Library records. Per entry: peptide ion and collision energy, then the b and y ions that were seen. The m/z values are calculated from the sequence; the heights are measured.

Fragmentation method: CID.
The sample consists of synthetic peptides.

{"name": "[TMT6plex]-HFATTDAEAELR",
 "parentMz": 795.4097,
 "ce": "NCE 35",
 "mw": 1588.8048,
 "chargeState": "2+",
 "m_z": [288.203, 367.229, 417.246, 451.732, 452.722, 487.251, 488.283, 514.298, 551.772, 585.335, 587.291, 617.325, 651.812, 686.382, 688.362, 708.354, 787.430, 803.389, 902.457, 904.437, 973.494, 1005.485, 1076.522, 1102.537, 1173.574, 1223.590, 1302.616, 1415.700],
 "ab": [31.0, 28.0, 1.0, 7.0, 3.0, 7.0, 29.0, 24.0, 14.0, 18.0, 14.0, 4.0, 8.0, 7.0, 100.0, 4.0, 7.0, 4.0, 81.0, 20.0, 9.0, 20.0, 40.0, 27.0, 7.0, 49.0, 33.0, 8.0],
 "label": ["y2", "b1", "y3", "b6 2+", "y8 2+", "b7 2+", "y4", "b2", "b8 2+", "b3", "b9 2+", "y5", "b10 2+", "b4", "y6", "b11 2+", "b5", "y7", "b6", "y8", "b7", "y9", "y10", "b8", "b9", "y11", "b10", "b11"]}

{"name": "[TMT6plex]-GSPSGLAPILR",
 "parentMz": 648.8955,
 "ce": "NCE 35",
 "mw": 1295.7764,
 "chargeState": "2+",
 "m_z": [287.192, 288.203, 341.734, 374.224, 401.287, 498.340, 558.308, 569.377, 615.330, 682.461, 728.414, 739.482, 799.451, 826.515, 896.504, 923.567, 1009.588, 1010.599, 1122.672],
 "ab": [13.0, 2.0, 1.0, 33.0, 2.0, 20.0, 5.0, 11.0, 17.0, 4.0, 45.0, 12.0, 100.0, 9.0, 4.0, 90.0, 26.0, 20.0, 30.0],
 "label": ["b1", "y2", "y6 2+", "b2", "y3", "y4", "b4", "y5", "b5", "y6", "b6", "y7", "b7", "y8", "b8", "y9", "b9", "y10", "b10"]}

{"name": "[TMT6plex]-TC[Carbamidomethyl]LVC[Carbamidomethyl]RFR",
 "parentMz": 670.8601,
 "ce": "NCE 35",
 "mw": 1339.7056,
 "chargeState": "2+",
 "m_z": [322.187, 331.218, 425.739, 478.288, 491.249, 505.755, 510.270, 583.804, 604.333, 638.319, 703.401, 737.388, 850.472, 863.432, 1010.502, 1019.533, 1166.601],
 "ab": [37.5, 25.0, 6.2, 21.9, 21.9, 21.9, 53.1, 78.1, 100.0, 78.1, 65.6, 12.5, 12.5, 28.1, 15.6, 31.2, 59.4],
 "label": ["y2", "b1", "y6 2+", "y3", "b2", "y7 2+", "b6 2+", "b7 2+", "b3", "y4", "b4", "y5", "y6", "b5", "y7", "b6", "b7"]}

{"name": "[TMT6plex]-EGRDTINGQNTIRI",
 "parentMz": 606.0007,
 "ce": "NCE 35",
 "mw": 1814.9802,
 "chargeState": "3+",
 "m_z": [286.671, 288.203, 308.692, 344.185, 359.213, 372.722, 394.709, 401.287, 416.234, 451.251, 458.254, 502.335, 508.272, 514.796, 536.783, 565.320, 572.335, 616.378, 657.834, 687.362, 700.884, 708.357, 729.395, 744.436, 764.899, 801.458, 842.950, 901.494, 915.501, 1028.585, 1129.632],
 "ab": [17.2, 13.8, 20.7, 79.3, 24.1, 20.7, 10.3, 17.2, 13.8, 17.2, 10.3, 17.2, 51.7, 6.9, 13.8, 6.9, 3.4, 31.0, 65.5, 20.7, 24.1, 100.0, 68.9, 13.8, 68.9, 34.5, 6.9, 3.4, 41.4, 10.3, 24.1],
 "label": ["b3 2+", "y2", "y5 2+", "b4 2+", "b1", "y6 2+", "b5 2+", "y3", "b2", "b6 2+", "y8 2+", "y4", "b7 2+", "y9 2+", "b8 2+", "y10 2+", "b3", "y5", "b10 2+", "b4", "y12 2+", "b11 2+", "y13 2+", "y6", "b12 2+", "y7", "b13 2+", "b6", "y8", "y9", "y10"]}

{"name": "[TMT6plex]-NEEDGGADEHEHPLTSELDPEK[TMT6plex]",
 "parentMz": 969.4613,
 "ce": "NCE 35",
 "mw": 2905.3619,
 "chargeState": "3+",
 "m_z": [344.213, 376.276, 473.256, 505.318, 574.306, 602.298, 642.271, 679.374, 706.792, 717.325, 747.904, 774.347, 775.321, 812.425, 823.848, 830.482, 831.368, 880.954, 902.405, 930.914, 945.476, 959.525, 1017.432, 1038.951, 1046.557, 1095.529, 1146.475, 1147.604, 1153.043, 1217.564, 1260.688, 1266.054, 1283.534, 1357.741, 1412.576, 1494.800, 1549.635],
 "ab": [1.0, 14.0, 3.0, 2.0, 2.0, 93.0, 9.0, 3.0, 21.0, 37.0, 6.0, 2.0, 34.0, 2.0, 7.0, 5.0, 5.0, 13.0, 3.0, 3.0, 8.0, 1.0, 27.0, 10.0, 8.0, 26.0, 14.0, 13.0, 100.0, 1.0, 3.0, 2.0, 6.0, 26.0, 10.0, 2.0, 7.0],
 "label": ["b1", "y1", "b2", "y2", "y8 2+", "b3", "b10 2+", "y10 2+", "b11 2+", "b4", "y11 2+", "b5", "b12 2+", "y12 2+", "b13 2+", "y5", "b6", "y13 2+", "b7", "b15 2+", "y14 2+", "y6", "b8", "b17 2+", "y7", "y18 2+", "b9", "y8", "y19 2+", "y20 2+", "y9", "b21 2+", "b10", "y10", "b11", "y11", "b12"]}

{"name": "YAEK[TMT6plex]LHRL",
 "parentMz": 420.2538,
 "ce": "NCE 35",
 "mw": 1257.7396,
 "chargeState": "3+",
 "m_z": [132.102, 235.108, 288.203, 361.208, 364.150, 425.262, 448.306, 486.279, 512.827, 538.346, 548.345],
 "ab": [11.1, 16.7, 5.6, 16.7, 11.1, 16.7, 27.8, 5.6, 100.0, 22.2, 50.0],
 "label": ["y1", "b2", "y2", "b4 2+", "b3", "y3", "y5 2+", "b6 2+", "y6 2+", "y4", "y7 2+"]}